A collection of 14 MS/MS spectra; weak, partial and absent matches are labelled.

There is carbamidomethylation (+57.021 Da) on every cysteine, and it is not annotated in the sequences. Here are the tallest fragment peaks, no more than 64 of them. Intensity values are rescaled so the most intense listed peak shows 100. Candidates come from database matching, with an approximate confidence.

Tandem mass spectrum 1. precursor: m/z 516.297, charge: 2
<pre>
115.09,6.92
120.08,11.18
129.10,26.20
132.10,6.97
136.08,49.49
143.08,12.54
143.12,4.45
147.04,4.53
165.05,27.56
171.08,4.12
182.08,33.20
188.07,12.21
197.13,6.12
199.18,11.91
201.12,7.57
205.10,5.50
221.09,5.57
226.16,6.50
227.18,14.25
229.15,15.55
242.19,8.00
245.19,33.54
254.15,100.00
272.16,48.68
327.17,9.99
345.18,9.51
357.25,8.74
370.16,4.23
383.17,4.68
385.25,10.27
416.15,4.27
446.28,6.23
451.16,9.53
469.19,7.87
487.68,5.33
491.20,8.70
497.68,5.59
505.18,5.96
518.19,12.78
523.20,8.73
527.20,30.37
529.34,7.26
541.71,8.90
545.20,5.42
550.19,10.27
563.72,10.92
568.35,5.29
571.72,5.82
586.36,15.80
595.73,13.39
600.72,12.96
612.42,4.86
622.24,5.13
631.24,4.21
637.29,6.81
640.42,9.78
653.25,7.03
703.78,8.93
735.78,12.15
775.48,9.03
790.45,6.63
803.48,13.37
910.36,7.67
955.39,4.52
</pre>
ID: no peptide assigned

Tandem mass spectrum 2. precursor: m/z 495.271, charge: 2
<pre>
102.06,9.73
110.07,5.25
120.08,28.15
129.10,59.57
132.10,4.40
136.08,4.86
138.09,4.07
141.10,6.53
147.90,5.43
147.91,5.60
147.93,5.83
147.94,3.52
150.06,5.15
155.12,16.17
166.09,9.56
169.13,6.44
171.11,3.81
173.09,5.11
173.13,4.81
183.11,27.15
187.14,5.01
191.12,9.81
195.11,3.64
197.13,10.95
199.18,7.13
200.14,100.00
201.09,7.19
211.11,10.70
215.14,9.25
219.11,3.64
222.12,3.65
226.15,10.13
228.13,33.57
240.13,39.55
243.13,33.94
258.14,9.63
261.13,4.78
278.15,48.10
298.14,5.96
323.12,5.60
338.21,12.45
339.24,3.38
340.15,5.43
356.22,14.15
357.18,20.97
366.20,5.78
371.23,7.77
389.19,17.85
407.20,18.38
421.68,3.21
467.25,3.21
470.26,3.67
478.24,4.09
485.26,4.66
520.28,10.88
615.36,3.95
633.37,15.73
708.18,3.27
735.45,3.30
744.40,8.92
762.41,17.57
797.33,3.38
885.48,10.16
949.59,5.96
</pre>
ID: NLELLEKM
Confidence: fairly high, 90%
Calculated mass: 988.5263 Da
What each peak is: {"a2": 200.14, "y2": 278.15, "internal EK-18": 240.13, "internal LE": 243.13, "b2": 228.13, "b3": 357.18, "y3": 407.20, "y3-18": 389.19, "y6": 762.41, "y5": 633.37, "internal LEL": 356.22, "internal LEL-18": 338.21, "y4": 520.28, "b2-17": 211.11, "immonium E": 102.06, "internal EK": 258.14, "internal LE-28": 215.14, "y6-18": 744.40, "internal LEK": 371.23, "b3-17": 340.15, "y1": 150.06, "y2-17": 261.13, "internal ELLE": 485.26, "y5-18": 615.36, "b4": 470.26}

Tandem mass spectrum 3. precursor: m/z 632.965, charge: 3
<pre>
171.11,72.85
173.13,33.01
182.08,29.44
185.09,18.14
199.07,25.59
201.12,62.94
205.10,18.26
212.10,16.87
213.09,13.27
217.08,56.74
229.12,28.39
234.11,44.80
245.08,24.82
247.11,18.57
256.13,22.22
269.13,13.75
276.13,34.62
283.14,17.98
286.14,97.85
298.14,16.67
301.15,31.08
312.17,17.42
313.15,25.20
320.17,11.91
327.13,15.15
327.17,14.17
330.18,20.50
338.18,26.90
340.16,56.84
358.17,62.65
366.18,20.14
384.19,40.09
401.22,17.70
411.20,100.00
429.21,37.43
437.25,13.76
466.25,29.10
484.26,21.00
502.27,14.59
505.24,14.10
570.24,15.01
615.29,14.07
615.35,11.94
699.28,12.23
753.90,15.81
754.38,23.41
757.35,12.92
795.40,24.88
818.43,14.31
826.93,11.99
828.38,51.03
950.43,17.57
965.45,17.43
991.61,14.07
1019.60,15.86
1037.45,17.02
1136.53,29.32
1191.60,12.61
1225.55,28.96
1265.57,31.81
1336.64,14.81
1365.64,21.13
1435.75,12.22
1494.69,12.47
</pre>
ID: unidentified

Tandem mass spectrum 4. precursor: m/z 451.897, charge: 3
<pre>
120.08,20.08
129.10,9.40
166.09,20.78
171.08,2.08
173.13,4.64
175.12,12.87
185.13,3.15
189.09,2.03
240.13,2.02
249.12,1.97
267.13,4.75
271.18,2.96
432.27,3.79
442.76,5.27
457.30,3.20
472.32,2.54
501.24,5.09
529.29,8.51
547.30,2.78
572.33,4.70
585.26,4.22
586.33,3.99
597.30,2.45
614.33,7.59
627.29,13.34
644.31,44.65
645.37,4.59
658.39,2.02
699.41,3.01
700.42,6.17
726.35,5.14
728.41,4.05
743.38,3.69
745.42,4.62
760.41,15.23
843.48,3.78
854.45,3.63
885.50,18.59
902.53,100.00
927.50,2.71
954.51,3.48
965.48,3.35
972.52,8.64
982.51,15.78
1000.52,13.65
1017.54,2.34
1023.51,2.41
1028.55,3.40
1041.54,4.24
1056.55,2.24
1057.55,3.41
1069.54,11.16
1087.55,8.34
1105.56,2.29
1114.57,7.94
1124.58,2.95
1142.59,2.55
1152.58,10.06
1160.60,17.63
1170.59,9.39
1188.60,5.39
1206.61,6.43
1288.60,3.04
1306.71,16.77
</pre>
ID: RTRDDVKESTF
Confidence: high, 98%
Calculated mass: 1352.6684 Da | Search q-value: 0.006
What each peak is: {"b5": 644.31, "y1": 166.09, "immonium F": 120.08, "a10": 1160.60, "b8-18": 982.51, "b8": 1000.52, "b5-17": 627.29, "b9-18": 1069.54, "b10-18": 1170.59, "a8": 972.52, "b4": 529.29, "b9": 1087.55, "b10": 1188.60, "b6-17": 726.35, "y2": 267.13, "b6": 743.38, "b7-17": 854.45, "y2-18": 249.12}

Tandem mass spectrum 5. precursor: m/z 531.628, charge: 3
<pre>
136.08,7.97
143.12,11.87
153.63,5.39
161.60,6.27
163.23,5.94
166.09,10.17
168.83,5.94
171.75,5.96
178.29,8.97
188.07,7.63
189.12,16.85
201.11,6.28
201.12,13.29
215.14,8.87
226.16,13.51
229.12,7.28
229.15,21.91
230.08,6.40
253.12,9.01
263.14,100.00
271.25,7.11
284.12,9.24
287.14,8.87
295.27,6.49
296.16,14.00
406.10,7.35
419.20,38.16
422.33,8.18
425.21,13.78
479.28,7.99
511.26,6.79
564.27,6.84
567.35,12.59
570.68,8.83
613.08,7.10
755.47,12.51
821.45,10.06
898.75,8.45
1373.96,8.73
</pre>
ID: unknown

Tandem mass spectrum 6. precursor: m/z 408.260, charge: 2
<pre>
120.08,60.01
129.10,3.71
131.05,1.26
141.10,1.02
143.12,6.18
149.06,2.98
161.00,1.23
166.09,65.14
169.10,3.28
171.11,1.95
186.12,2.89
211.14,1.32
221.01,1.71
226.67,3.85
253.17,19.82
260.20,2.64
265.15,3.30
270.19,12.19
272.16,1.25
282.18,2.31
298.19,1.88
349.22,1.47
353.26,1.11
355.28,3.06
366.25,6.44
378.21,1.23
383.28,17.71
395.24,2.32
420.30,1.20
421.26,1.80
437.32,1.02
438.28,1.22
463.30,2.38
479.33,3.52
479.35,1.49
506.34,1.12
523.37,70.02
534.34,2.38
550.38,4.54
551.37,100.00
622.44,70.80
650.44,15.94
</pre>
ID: APRLIVF
Confidence: medium, 65%
Next best: IRLPAVF [very low, 10%]
What each peak is under the best match: {"b5": 551.37, "a6": 622.44, "a5": 523.37, "y1": 166.09, "immonium F": 120.08, "internal RLI": 383.28, "b6": 650.44, "internal RL": 270.19, "y2": 265.15, "b2": 169.10, "b5-17": 534.34, "b4-17": 421.26, "b4": 438.28, "a2": 141.10}

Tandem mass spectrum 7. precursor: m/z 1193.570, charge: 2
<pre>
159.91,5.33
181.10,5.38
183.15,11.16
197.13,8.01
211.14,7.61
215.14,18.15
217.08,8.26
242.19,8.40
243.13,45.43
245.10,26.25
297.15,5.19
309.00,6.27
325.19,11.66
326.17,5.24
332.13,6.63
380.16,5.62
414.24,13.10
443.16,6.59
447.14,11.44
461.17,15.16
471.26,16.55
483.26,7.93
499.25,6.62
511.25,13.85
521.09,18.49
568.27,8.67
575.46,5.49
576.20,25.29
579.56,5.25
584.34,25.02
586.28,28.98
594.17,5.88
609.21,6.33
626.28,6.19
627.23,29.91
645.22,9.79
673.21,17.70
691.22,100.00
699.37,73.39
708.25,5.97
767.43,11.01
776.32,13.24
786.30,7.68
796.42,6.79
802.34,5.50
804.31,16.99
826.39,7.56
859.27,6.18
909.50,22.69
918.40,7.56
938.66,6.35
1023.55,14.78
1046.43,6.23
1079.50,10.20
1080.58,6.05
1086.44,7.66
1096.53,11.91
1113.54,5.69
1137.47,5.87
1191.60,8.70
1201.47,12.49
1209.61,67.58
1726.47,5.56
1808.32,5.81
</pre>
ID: IKGDGIDPINGEPM(ox)SEDDIIEL
Confidence: fairly high, 90%
Calculated mass: 2385.1257 Da | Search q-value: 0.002
What each peak is: {"internal PM(ox)SEDD": 691.22, "b7": 699.37, "b12": 1209.61, "y2-18": 243.13, "internal PM(ox)SED": 576.20, "b6": 584.34, "b9": 909.50, "b5": 471.26, "internal EPM(ox)S": 461.17, "b10": 1023.55, "internal PINGE": 511.25, "b4": 414.24, "internal PIN": 325.19, "internal SEDD": 447.14, "b12-18": 1191.60, "b2": 242.19, "b16-18^2+": 826.39, "b8": 796.42, "internal PM(ox)S": 332.13, "b11": 1080.58, "y10-64": 1113.54, "internal IDP": 326.17}

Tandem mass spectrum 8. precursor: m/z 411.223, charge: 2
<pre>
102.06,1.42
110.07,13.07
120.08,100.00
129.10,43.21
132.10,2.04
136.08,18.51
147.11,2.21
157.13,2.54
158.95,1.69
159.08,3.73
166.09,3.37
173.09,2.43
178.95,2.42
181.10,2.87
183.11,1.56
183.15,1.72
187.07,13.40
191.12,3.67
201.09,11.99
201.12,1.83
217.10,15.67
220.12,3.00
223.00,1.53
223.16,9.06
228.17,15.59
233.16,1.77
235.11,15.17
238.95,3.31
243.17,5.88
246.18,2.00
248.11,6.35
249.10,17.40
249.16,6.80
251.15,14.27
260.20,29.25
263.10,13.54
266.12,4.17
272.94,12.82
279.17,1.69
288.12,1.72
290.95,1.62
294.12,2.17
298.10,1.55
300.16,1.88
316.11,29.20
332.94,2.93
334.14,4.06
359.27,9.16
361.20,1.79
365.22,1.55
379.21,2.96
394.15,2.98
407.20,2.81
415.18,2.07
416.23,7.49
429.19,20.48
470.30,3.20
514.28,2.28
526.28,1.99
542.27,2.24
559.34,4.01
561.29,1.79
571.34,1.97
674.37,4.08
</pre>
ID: FDAEVKL
Confidence: medium, 75%
Next best: FDAEVKI [very low, 25%]
What each peak is under the best match: {"immonium F": 120.08, "y2": 260.20, "internal DAE": 316.11, "a2": 235.11, "b2": 263.10, "y3": 359.27, "y2-17": 243.17, "y6": 674.37, "b3": 334.14, "y5": 559.34, "y4-18": 470.30, "internal DAEV": 415.18, "y1": 132.10, "internal AEV": 300.16, "internal DAE-18": 298.10, "immonium E": 102.06}

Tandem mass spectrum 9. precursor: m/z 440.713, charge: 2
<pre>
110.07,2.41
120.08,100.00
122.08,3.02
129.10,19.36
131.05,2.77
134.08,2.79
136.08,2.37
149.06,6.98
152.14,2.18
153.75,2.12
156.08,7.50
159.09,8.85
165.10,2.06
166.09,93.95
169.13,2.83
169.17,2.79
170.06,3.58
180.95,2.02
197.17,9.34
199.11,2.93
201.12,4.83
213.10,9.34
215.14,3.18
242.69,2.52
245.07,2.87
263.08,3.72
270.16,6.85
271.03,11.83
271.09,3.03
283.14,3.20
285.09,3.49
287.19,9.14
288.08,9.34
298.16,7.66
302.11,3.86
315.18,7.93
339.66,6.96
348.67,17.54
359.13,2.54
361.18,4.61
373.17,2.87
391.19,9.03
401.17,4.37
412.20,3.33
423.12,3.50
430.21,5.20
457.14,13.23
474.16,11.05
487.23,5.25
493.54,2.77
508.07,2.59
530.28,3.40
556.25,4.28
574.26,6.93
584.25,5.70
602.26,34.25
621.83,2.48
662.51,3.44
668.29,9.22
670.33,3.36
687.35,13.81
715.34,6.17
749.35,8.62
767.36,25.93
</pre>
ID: KWDGDIF
Confidence: fairly high, 90%
Calculated mass: 879.4127 Da | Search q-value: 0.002
What each peak is: {"immonium F": 120.08, "y1": 166.09, "b5": 602.26, "a6": 687.35, "internal WDGD": 474.16, "internal DGD": 288.08, "a2": 287.19, "immonium W": 159.09, "b2": 315.18, "b2-17": 298.16, "a5": 574.26, "b6": 715.34, "b5-18": 584.25, "b4": 487.23, "b3": 430.21, "internal DGDI": 401.17, "internal WD": 302.11, "b3-18": 412.20, "internal WDG": 359.13}

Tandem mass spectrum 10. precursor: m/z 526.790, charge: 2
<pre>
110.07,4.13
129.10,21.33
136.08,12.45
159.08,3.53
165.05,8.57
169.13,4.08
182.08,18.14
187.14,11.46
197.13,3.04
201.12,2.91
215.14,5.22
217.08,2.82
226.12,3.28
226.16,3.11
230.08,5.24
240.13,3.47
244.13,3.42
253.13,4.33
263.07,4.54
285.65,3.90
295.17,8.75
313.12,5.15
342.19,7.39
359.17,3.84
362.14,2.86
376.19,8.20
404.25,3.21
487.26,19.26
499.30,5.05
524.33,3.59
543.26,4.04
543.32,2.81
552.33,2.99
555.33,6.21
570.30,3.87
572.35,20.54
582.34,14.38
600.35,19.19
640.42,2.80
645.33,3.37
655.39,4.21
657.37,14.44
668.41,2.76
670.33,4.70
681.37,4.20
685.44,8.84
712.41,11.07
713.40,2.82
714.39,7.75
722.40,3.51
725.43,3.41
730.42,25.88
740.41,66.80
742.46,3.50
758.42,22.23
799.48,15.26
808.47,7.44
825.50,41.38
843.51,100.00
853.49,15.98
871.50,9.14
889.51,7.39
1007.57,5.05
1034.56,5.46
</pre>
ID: RDSKIGTIY
Confidence: fairly high, 95%
Calculated mass: 1051.5662 Da | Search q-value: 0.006
What each peak is: {"a8": 843.51, "b7-18": 740.41, "a7": 730.42, "b7": 758.42, "a5": 572.35, "b4": 487.26, "b5": 600.35, "y1": 182.08, "b8-18": 853.49, "b6": 657.37, "b5-18": 582.34, "immonium Y": 136.08, "b8": 871.50, "y2": 295.17, "b3": 359.17}

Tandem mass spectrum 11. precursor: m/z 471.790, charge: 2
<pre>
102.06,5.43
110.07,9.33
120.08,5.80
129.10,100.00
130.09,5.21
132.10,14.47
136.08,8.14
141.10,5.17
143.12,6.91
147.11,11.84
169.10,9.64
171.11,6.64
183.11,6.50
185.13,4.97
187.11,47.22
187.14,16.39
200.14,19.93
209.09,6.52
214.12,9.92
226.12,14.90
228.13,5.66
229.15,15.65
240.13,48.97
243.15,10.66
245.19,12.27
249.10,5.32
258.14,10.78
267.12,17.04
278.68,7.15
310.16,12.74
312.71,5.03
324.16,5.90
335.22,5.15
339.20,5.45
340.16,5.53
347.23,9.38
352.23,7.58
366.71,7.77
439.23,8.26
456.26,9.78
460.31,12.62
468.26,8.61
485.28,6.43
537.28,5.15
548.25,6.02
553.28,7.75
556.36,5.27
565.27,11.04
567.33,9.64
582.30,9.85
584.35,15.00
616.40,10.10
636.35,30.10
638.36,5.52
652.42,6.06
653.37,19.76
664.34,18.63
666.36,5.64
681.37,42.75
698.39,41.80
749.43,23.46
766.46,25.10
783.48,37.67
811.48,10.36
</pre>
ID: KNKNVNIL
Confidence: fairly high, 85%
Calculated mass: 941.5658 Da | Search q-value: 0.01
What each peak is: {"b6-17": 681.37, "b6": 698.39, "a7": 783.48, "b5": 584.35, "b2-17": 226.12, "y1": 132.10, "y2": 245.19, "b2": 243.15, "b7": 811.48, "internal NKNV": 456.26, "b5-17": 567.33, "b4-17": 468.26, "b4": 485.28, "a5": 556.36}

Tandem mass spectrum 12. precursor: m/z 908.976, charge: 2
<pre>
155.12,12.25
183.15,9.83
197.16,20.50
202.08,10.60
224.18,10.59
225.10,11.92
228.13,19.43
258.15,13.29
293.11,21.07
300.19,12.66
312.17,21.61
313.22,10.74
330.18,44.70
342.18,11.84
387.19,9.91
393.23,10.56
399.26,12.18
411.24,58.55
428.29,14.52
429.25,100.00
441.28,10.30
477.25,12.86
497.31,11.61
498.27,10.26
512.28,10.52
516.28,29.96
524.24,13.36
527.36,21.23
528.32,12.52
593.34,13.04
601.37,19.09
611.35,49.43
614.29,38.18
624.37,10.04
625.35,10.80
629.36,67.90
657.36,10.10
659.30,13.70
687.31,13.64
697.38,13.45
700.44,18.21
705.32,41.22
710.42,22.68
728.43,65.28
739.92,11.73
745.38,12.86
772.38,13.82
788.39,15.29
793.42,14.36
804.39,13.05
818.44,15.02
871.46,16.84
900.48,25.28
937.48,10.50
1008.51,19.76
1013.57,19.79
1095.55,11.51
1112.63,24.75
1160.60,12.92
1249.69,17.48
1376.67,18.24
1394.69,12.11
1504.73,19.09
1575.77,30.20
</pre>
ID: KIAGASEKDIVHSGLEY
Confidence: fairly high, 90%
Calculated mass: 1815.9367 Da
What each peak is: {"a7": 629.36, "y6": 705.32, "y15": 1575.77, "b9": 900.48, "b11": 1112.63, "y2-18": 293.11, "b10": 1013.57, "y14": 1504.73, "y12": 1376.67, "b12": 1249.69, "y15^2+": 788.39, "b16^2+": 818.44, "y6-18": 687.31, "b14^2+": 697.38, "internal SGL": 258.15, "y7": 804.39, "y10": 1160.60, "b6": 528.32, "b12^2+": 625.35, "b3": 313.22, "b2-18": 224.18, "b5": 441.28, "b7": 657.36, "internal SGLE": 387.19}

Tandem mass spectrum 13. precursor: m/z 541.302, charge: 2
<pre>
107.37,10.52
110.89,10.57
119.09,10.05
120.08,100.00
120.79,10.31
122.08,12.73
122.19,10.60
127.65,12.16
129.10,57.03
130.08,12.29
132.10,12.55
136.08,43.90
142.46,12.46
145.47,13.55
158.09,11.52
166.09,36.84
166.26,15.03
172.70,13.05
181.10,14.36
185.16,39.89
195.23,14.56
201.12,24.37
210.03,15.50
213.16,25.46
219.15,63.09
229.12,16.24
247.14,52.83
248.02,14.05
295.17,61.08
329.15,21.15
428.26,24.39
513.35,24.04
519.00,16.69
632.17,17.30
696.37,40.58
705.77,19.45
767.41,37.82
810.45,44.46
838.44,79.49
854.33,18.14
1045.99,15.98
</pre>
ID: unidentified

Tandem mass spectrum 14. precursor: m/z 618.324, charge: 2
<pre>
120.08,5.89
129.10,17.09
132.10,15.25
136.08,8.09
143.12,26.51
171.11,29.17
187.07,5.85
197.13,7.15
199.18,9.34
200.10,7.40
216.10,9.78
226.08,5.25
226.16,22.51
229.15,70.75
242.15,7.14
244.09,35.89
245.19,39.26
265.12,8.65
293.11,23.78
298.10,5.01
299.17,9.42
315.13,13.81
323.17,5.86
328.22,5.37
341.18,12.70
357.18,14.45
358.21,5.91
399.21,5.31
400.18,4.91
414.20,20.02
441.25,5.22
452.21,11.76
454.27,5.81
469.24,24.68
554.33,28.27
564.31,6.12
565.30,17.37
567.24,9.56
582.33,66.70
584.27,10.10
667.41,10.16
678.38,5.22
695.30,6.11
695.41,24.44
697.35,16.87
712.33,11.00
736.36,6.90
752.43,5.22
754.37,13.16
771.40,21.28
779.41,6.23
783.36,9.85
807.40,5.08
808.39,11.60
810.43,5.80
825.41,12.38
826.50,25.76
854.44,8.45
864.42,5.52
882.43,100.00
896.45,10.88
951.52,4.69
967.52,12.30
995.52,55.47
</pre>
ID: unassigned

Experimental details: The specimen is from Caenorhabditis elegans. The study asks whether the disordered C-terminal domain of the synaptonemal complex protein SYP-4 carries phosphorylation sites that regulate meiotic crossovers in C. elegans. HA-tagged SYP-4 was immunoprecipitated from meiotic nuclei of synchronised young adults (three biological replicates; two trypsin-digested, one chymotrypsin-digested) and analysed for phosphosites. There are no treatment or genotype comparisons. Protease for the digest: chymotrypsin.